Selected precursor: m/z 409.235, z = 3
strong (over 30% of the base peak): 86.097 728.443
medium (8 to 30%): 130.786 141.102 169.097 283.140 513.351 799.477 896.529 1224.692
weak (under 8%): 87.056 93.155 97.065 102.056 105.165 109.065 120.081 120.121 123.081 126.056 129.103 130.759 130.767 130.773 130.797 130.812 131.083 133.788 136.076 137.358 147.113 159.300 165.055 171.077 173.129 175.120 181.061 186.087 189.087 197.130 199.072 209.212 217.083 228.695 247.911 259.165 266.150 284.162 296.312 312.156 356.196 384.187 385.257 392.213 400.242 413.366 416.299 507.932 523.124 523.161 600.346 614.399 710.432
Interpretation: ESLPANTPLRK
Probability correct: 99%
Other possibilities: -
Molecular formula: C53H92N16O17 | Share of listed intensity explained: 70% | Cleavages seen: 8 of 10 | Order not shown by the fragments: E1-S2, L9-R10
Labelled peaks: 86.10 [immonium L/I]; 87.06 [immonium N]; 102.06 [a1]; 129.10 [y1-H2O]; 141.10 [int. PA-CO]; 147.11 [y1]; 169.10 [int. PA]; 186.09 [int. AN]; 189.09 [a2]; 199.07 [b2-H2O]; 217.08 [b2]; 283.14 [int. PAN]; 312.16 [b3-H2O]; 384.19 [int. PANT]; 400.24 [y7++]; 416.30 [y3]; 513.35 [y4]; 614.40 [y5]; 710.43 [y6-H2O]; 728.44 [y6]; 799.48 [y7]; 896.53 [y8]

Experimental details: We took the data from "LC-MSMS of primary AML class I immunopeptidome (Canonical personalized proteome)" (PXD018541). The sample material stems from Homo sapiens. Digestion protocol: none (no protease). Analysis was carried out on Q Exactive HF.